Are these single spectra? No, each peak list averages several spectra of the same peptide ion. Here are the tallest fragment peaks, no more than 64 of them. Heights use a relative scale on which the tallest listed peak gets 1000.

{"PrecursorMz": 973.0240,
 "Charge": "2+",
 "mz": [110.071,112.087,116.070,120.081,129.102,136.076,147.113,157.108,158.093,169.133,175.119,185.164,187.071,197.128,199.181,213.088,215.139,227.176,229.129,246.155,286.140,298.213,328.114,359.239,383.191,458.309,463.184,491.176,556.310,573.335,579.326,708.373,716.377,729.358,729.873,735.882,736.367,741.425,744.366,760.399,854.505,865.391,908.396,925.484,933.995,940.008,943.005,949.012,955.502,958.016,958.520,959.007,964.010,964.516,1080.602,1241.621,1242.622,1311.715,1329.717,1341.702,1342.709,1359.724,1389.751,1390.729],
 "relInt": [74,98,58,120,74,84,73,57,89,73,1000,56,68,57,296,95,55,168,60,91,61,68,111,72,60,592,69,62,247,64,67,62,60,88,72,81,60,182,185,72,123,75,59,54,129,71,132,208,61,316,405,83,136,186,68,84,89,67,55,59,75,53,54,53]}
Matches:
1) IIAESISLPEIPADVLAR + a potassium ion in place of a proton (+37.956 Da) (site open) [0.99]
From protein: Ribosomal protein S12 methylthiotransferase accessory factor YcaO (ycaO, P75838)
Protein's organism: Escherichia coli
Labelled peaks: 175.119 y1, 246.155 y2, 359.239 y3, 458.309 y4, 573.335 y5, 741.425 y7, 854.505 y8, 1080.602 y10, 227.176 b2, 298.213 b3, 157.108 y1-H2O, 158.093 y1-NH3, 229.129 y2-NH3, 556.310 y5-NH3, 199.181 a2, 964.010 p-H2O²⁺, 964.516 p-NH3²⁺, 187.071 AD internal, 286.140 ADV internal, 383.191 PADV internal, 112.087 R-NH3 immonium

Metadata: In terms of species, the sample is from Escherichia coli. Which fragmentation method? HCD.